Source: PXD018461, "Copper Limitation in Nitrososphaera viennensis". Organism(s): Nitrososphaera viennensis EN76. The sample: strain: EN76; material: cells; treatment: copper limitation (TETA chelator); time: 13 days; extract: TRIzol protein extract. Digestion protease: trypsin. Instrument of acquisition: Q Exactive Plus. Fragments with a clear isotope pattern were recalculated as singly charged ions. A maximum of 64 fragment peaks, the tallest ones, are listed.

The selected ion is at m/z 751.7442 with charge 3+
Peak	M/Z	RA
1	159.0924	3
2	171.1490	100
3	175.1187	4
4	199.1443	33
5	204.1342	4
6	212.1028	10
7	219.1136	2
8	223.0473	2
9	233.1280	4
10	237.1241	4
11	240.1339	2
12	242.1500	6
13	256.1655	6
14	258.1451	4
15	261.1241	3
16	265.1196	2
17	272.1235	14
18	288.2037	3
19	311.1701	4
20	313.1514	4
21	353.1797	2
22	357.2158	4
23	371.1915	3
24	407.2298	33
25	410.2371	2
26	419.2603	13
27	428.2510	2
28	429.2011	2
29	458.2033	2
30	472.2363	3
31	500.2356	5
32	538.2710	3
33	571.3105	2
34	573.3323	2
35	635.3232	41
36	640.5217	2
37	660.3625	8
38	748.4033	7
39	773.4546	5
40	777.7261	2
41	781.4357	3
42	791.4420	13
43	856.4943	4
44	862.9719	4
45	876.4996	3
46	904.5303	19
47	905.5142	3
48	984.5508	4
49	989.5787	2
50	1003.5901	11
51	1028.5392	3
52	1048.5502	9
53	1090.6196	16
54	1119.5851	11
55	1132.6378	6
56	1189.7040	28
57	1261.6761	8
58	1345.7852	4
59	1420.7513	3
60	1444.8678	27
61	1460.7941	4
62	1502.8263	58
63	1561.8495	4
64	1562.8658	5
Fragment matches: y3 (407.23), y4 (538.27), y5 (635.32), y6 (748.40), y7 (876.50), y8 (989.58), y9 (1090.62), y10 (1189.70), y12 (1345.79), y13 (1460.79), y14 (1561.85), y14++ (781.44), y15++ (862.97), b2 (199.14), b3 (256.17), b4 (357.22), b5 (428.25), y4-NH3++ (261.12), b5-H2O (410.24), a2 (171.15), int. TY-CO (237.12), int. VGT-H2O (240.13), int. VGT (258.15), int. TY (265.12), int. DGV (272.12), int. DGVV (371.19), y14 M+1 (1562.87)
Plausible peptides: {"VVGTATYTDGVVTLKIPMPYK": "secure, 99%"}
Modifications: none; Precursor mass error: -0.8 ppm; Intensity explained: 55%; Cleavages seen: 16 of 20; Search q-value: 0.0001; Protein match: Heat-shock protein Hsp21 (hsp21, A0A060HNM8); Residues: 102-122; Species: Nitrososphaera viennensis; Order taken from the database: G10-V11, P19-K21